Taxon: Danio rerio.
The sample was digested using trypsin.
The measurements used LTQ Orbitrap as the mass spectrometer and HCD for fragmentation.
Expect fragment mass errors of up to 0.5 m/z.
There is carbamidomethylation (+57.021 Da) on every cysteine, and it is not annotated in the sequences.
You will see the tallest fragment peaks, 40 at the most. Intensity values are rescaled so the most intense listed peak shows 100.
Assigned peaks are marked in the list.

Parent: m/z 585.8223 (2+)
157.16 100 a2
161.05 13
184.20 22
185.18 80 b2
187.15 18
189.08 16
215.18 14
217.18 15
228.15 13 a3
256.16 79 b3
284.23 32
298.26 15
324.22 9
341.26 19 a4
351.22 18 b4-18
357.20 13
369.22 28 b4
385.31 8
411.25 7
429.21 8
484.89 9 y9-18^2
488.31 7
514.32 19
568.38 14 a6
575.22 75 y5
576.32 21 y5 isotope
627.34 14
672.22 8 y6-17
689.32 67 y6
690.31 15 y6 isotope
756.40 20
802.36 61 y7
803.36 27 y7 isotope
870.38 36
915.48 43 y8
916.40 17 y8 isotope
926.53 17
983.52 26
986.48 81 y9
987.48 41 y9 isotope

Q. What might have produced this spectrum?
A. ALALLNPTDDK
Estimated probability: 99%

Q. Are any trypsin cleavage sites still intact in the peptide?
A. No missed cleavages.